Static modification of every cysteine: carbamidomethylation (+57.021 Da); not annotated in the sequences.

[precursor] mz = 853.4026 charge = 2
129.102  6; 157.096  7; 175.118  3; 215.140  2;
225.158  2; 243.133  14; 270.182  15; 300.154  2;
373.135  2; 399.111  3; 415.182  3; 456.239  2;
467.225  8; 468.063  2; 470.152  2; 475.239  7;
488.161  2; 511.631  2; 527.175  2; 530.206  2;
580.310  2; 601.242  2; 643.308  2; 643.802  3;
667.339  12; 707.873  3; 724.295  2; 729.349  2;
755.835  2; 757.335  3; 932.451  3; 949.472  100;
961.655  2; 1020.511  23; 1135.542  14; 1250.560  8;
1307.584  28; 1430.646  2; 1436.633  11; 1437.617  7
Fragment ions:
175.118,y1 +R
467.225,y3 +YE
580.310,y4 +L
667.339,y5 +S
949.472,y8 +PGQ
475.239,y8++
1020.511,y9 +A
1135.542,y10 +D
1250.560,y11 +D
1307.584,y12 +G
1436.633,y13 +E
157.096,b2 +GV
270.182,b3 +L
456.239,b5 +EG
757.335,b8 +DDA
932.451,y8-NH3
129.102,a2
215.140,int(LE-CO)
243.133,int(LE)
300.154,int(LEG)
415.182,int(LEGD)
Assignment: GVLEGDDAPGQSLYER - firm
Modified residues: none; Elemental formula: C72H112N20O28; Calculated monoisotopic mass: 1704.7955 Da; Mass error: -2.8 ppm; Explained intensity: 86%; Backbone bonds with an ion: 11 of 15; Protein's organism: Homo sapiens; Residues whose order the peaks leave open: G1-V2, P9-Q11, Y14-E15

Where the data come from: Sample: Homo sapiens. Fragmentation mode: HCD.